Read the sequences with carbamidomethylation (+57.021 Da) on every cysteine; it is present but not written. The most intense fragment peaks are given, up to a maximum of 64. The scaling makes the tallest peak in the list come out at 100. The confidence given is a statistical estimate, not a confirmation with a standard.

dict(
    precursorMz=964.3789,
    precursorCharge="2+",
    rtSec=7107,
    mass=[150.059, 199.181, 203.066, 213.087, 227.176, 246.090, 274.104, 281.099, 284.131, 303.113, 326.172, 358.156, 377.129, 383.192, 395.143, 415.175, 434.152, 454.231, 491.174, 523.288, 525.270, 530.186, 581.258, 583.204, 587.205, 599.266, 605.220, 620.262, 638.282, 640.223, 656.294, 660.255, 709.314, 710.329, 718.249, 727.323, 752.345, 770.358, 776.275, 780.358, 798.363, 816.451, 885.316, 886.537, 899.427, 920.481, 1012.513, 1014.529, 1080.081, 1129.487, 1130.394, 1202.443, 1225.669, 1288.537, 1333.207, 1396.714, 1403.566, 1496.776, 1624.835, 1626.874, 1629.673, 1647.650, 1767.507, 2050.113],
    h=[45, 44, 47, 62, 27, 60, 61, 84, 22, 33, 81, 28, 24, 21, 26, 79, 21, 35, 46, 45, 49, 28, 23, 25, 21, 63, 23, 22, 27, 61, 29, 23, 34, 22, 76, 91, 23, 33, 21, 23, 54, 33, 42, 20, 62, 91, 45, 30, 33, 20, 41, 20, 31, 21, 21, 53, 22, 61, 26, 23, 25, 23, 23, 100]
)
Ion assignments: 150.059 y1 +M | 281.099 y2 +M | 395.143 y4 +GG | 583.204 y6 +GM | 640.223 y7 +G | 885.316 y10 +GGM | 1130.394 y13 +GGM | 203.066 b2 +SD | 274.104 b3 +A | 599.266 b6 +PDL | 656.294 b7 +G | 727.323 b8 +A | 798.363 b9 +A | 1288.537 b15 | 1647.650 b20 | 377.129 y4-H2O | 581.258 b6-H2O | 638.282 b7-H2O | 709.314 b8-H2O | 780.358 b9-H2O | 246.090 internal-GGM | 303.113 internal-GGMG | 326.172 internal-PDL | 383.192 internal-PDLG | 454.231 internal-PDLGA | 525.270 internal-PDLGAA
Ranked matches:
  SDAPDLGAAGGMGGMGGMGGMM (prob. 0.99)
Theoretical neutral mass: 1926.7402 Da
Backbone bonds with an ion: 12 of 21
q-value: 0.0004
Residues the ladder does not order: S1-D2, P4-L6, G10-M12, G13-M15, G17-M18
Likely interfering peptide: ILDNGTVQPLDVKVGDIVIFNDGYGVK [z=3] - 227.176 b2 | 523.288 y5 | 899.427 y8 | 1012.513 y9 | 1396.714 y13

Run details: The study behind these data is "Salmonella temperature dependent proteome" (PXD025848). Species: Salmonella enterica subsp. enterica serovar Typhimurium str. 14028S. Conditions of this sample: strain: 14028s (NCTC 12023); genotype: wild type; material: whole cell lysate; treatment: growth temperature 20 °C; medium: LB medium. Enzyme: trypsin. These spectra were measured on Q Exactive.